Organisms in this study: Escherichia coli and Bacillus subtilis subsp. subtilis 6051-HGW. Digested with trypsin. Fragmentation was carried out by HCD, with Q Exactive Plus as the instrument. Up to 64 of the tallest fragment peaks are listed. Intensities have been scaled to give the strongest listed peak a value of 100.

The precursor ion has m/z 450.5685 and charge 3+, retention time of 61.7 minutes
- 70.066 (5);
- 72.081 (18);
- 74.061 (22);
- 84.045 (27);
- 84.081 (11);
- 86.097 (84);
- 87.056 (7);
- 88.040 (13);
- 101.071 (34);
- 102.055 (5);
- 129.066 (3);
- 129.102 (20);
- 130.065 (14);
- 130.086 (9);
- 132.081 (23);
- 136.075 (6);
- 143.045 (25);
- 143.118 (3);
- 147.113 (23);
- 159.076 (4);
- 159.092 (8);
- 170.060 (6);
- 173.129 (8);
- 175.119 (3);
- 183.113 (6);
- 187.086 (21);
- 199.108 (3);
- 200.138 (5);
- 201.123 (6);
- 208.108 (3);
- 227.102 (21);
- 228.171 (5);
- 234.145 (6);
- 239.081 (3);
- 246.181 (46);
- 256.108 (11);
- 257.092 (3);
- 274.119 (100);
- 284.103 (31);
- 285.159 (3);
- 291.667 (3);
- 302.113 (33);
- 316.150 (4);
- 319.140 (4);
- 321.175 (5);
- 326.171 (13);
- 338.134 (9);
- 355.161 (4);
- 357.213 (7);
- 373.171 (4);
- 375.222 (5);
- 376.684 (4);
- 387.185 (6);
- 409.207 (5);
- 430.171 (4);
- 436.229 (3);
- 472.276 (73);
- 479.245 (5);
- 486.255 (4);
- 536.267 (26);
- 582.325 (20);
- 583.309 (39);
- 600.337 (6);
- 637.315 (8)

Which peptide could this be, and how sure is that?
LSDAVNLTGGTSSK [confident]

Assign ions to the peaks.
y1 = 147.113 | y1^2 = 74.061 | y2 = 234.145 | y3 = 321.175 | y5 = 479.245 | y6 = 536.267 | y7 = 637.315 | b2 = 201.123 | b3 = 316.150 | b4 = 387.185 | b5 = 486.255 | y1-H2O = 129.102 | y1-NH3 = 130.086 | b2-H2O = 183.113 | a2 = 173.129 | int(SDAV) = 373.171 | imm. V = 72.081 | imm. K-NH3 = 84.081 | imm. L/I = 86.097 | imm. N = 87.056 | imm. D = 88.040
Probably mixed in: DWQPEVK, 2+, precursor 451.22. Ions: y2 = 246.181 | b2 = 302.113 | y3 = 375.222 | b3 = 430.171 | y4 = 472.276 | y5 = 600.337